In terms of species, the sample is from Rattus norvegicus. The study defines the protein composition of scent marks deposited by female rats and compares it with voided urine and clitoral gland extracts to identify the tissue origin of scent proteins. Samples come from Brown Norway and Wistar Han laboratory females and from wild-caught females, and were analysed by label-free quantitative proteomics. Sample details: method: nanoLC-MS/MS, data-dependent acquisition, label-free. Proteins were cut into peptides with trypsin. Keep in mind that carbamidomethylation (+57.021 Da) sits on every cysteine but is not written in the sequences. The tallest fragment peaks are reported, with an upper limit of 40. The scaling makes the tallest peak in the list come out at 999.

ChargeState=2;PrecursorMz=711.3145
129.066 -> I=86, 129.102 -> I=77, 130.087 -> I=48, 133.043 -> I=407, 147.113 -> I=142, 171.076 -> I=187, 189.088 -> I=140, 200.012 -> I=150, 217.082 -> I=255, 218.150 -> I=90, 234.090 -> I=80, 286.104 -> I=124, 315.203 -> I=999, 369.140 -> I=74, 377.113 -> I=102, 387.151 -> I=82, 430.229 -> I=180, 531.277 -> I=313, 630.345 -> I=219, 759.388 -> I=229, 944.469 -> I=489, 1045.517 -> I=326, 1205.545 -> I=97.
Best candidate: TDCTGQEVTDPAK, 99%
Modifications: only the fixed ones
Error: +0.3 ppm
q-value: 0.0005
Specificity: one end was not made by the enzyme
Assignments:
| m/z | ion |
|---|---|
| 315.203 | y3 |
| 944.469 | y9 |
| 133.043 | imm C(cam) |
| 1045.517 | y10 |
| 531.277 | y5 |
| 217.082 | b2 |
| 759.388 | y7 |
| 630.345 | y6 |
| 430.229 | y4 |
| 147.113 | y1 |
| 189.088 | a2 |
| 377.113 | b3 |
| 1205.545 | y11 |
| 218.150 | y2 |
| 129.102 | y1-18 |
| 130.087 | y1-17 |